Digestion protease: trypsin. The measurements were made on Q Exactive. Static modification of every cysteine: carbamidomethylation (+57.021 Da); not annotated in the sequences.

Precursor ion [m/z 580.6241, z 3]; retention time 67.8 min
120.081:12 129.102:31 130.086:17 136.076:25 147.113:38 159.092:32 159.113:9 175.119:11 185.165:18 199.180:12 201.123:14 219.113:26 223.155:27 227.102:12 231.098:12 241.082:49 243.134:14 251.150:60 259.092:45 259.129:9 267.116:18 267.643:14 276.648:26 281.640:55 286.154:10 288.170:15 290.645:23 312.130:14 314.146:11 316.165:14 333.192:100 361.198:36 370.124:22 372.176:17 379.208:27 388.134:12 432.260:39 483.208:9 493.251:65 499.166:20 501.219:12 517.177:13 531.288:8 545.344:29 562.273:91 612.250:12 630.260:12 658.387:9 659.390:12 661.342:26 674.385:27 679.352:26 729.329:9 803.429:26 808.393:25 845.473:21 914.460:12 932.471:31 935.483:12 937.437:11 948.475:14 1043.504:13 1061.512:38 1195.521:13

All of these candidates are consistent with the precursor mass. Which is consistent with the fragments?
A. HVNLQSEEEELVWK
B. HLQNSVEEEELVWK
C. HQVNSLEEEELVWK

B (HLQNSVEEEELVWK). Per candidate, the matched b and y ions number 12 for A, 16 for B and 12 for C.

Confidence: 99%
Fragment annotation: 147.113 = y1 | 333.192 = y2 | 432.260 = y3 | 545.344 = y4 | 674.385 = y5 | 803.429 = y6 | 932.471 = y7 | 1061.512 = y8 | 251.150 = b2 | 379.208 = b3 | 493.251 = b4 | 290.645 = b5(2+) | 679.352 = b6 | 808.393 = b7 | 937.437 = b8 | 1195.521 = b10 | 129.102 = y1-H2O | 130.086 = y1-NH3 | 316.165 = y2-NH3 | 914.460 = y7-H2O | 1043.504 = y8-H2O | 361.198 = b3-H2O | 562.273 = b5-H2O | 281.640 = b5-H2O(2+) | 661.342 = b6-H2O | 223.155 = a2 | 231.098 = int. EE-CO | 241.082 = int. EE-H2O | 243.134 = int. EL | 259.092 = int. EE | 286.154 = int. VW | 370.124 = int. EEE-H2O | 372.176 = int. EEL | 388.134 = int. EEE | 501.219 = int. EEEL | 517.177 = int. EEEE | 159.092 = Imm-W